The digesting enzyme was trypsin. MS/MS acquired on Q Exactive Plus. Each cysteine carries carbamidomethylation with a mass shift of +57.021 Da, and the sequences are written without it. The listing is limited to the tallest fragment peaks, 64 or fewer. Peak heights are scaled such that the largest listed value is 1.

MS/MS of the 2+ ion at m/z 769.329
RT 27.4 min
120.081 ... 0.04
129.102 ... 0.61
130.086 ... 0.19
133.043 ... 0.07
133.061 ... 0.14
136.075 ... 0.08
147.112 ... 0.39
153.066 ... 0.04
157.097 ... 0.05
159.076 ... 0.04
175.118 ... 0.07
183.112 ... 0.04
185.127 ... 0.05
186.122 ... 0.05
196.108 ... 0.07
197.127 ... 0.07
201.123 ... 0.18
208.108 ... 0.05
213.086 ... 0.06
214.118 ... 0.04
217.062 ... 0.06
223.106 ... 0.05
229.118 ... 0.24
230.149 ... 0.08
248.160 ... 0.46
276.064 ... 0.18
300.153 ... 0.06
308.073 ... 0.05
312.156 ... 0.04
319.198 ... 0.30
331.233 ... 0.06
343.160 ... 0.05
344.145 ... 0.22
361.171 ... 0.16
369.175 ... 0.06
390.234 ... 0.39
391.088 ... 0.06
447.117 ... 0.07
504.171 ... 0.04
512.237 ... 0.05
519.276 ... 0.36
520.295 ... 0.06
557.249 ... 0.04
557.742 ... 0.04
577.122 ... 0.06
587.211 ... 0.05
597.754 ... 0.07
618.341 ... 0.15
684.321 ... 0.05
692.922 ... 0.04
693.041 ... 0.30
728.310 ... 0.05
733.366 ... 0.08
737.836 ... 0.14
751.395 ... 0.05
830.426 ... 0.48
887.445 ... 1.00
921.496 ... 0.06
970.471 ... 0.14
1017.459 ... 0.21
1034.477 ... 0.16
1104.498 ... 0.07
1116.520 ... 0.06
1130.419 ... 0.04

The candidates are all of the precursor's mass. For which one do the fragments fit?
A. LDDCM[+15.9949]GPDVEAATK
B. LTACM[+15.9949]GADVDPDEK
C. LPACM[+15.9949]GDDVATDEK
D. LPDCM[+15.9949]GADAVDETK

Answer: A

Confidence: very strong, 99%
Interpreted peaks: 887.445 -> y9 | 129.102 -> y1-H2O | 830.426 -> y8 | 248.160 -> y2 | 147.112 -> y1 | 390.234 -> y4 | 519.276 -> y5 | 319.198 -> y3 | 229.118 -> b2 | 344.145 -> b3 | 1017.459 -> y10-NH3 | 130.086 -> y1-NH3 | 201.123 -> a2 | 276.064 -> int. DC | 1034.477 -> y10 | 618.341 -> y6 | 230.149 -> y2-H2O | 733.366 -> y7 | 133.043 -> C(cam) immonium | 597.754 -> y11²⁺ | 369.175 -> int. GPDV | 213.086 -> int. PD | 391.088 -> int. DDC | 300.153 -> int. VEA | 308.073 -> int. CM[+15.9949] | 587.211 -> b5-CH4SO | 512.237 -> int. PDVEA | 1130.419 -> b10-H2O | 504.171 -> b4 | 312.156 -> int. PDV